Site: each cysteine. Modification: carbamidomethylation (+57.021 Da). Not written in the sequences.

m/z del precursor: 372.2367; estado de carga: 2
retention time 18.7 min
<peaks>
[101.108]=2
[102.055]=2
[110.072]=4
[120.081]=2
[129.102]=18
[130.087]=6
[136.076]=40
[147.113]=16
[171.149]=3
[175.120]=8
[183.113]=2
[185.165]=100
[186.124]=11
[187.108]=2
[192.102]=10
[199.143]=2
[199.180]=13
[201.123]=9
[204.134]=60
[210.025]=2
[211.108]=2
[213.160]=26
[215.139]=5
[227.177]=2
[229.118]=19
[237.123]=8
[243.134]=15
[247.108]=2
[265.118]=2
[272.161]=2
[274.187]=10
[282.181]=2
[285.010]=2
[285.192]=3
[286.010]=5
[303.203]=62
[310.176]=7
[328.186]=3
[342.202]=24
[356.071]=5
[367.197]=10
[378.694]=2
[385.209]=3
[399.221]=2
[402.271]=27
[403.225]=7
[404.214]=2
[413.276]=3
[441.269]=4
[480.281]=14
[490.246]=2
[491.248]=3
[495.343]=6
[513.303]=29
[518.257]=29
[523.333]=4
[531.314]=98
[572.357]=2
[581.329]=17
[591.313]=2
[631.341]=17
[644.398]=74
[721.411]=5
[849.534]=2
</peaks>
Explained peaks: 147.11 is y1, 204.13 is y2, 303.20 is y3, 402.27 is y4, 531.31 is y5, 644.40 is y6, 213.16 is b2, 342.20 is b3, 441.27 is b4, 129.10 is y1-H2O, 130.09 is y1-NH3, 186.12 is y2-H2O, 187.11 is y2-NH3, 285.19 is y3-H2O, 513.30 is y5-H2O, 185.17 is a2, 413.28 is a4, 171.15 is int VV-CO, 199.14 is int VV, 201.12 is int EV-CO, 211.11 is int EV-H2O, 215.14 is int LE-CO, 229.12 is int EV, 243.13 is int LE, 310.18 is int EVV-H2O, 328.19 is int EVV, 385.21 is int EVVG, 101.11 is imm K, 102.06 is imm E
Peptide call: VLEVVGK (firm)
Modifications: none
Formula: C34H62N8O10
Calculated mass: 742.4589 Da
Matched intensity: 72%
Bonds covered: 6 of 6
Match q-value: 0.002
Protein: Large ribosomal subunit protein eL6 (ACA1_369520, L8GY75)
Protein's organism: Acanthamoeba castellanii
Neutral mass: 742.459 Da
Order taken from the database: none

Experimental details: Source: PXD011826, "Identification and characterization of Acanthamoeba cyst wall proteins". Source species: Acanthamoeba castellanii str. Neff. Sample conditions: strain: Neff; material: purified mature cyst walls. Protein cleavage by trypsin.